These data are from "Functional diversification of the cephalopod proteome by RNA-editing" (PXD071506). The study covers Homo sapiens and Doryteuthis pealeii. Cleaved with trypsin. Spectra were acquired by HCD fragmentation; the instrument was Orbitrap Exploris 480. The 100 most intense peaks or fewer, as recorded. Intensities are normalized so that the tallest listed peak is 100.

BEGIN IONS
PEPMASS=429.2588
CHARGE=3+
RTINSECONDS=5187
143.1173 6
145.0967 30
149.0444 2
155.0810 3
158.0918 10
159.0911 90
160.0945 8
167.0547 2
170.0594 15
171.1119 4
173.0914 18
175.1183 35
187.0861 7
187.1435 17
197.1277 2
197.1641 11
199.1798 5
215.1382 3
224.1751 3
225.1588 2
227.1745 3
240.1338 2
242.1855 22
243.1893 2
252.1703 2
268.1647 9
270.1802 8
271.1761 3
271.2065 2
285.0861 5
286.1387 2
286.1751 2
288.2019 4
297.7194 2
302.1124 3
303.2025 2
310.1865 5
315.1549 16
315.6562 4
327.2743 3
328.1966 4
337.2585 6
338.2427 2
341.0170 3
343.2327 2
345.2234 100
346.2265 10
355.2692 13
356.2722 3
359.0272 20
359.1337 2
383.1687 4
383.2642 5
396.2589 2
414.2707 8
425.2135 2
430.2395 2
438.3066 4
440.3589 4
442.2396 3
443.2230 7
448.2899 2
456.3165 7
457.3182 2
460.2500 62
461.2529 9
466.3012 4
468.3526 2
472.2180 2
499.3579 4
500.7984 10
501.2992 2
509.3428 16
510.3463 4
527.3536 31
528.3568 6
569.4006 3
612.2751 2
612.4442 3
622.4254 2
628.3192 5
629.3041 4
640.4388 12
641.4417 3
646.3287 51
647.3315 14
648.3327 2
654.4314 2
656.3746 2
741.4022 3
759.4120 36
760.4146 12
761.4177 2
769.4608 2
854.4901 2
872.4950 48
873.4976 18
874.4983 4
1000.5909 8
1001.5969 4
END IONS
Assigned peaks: 143.1173 = int(GL-28); 145.0967 = a2; 155.0810 = b2-18; 158.0918 = y1-17; 159.0911 = immonium W; 160.0945 = immonium W M+1; 171.1119 = int(GL); 173.0914 = b2; 175.1183 = y1; 187.1435 = int(TL-28); 197.1277 = int(TL-18); 199.1798 = int(LI-28); 215.1382 = int(TL); 227.1745 = int(LI); 242.1855 = int(LK); 243.1893 = int(LK) M+1; 268.1647 = b3-18; 271.1761 = y2-17; 286.1387 = int(DGL); 286.1751 = b3; 288.2019 = y2; 302.1124 = int(WD); 315.1549 = y5-17(2+); 315.6562 = y5-17(2+) M+1; 328.1966 = y3-17; 343.2327 = int(TLK); 345.2234 = y3; 346.2265 = y3 M+1; 355.2692 = int(LKL); 356.2722 = int(LKL) M+1; 359.1337 = int(WDG); 396.2589 = b4-18; 414.2707 = b4; 442.2396 = y4-18; 443.2230 = y4-17; 456.3165 = int(TLKL); 457.3182 = int(TLKL) M+1; 460.2500 = y4; 461.2529 = y4 M+1; 468.3526 = int(LKLI); 472.2180 = int(IWDG); 499.3579 = a5; 500.7984 = y8(2+); 501.2992 = y8(2+) M+1; 509.3428 = b5-18; 510.3463 = b5-18 M+1; 527.3536 = b5; 528.3568 = b5 M+1; 612.4442 = a6; 622.4254 = b6-18; 628.3192 = y5-18; 629.3041 = y5-17; 640.4388 = b6; 641.4417 = b6 M+1; 646.3287 = y5; 647.3315 = y5 M+1; 648.3327 = y5 M+2; 741.4022 = y6-18; 759.4120 = y6; 760.4146 = y6 M+1; 761.4177 = y6 M+2; 854.4901 = y7-18; 872.4950 = y7; 873.4976 = y7 M+1; 874.4983 = y7 M+2; 1000.5909 = y8; 1001.5969 = y8 M+1
Top candidate: ATLKLIWDGLR (near certain)
Modified residues: none | Formula: C60H100N16O15 | Bonds covered: 9 of 10 | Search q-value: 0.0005 | Order taken from the database: A1-T2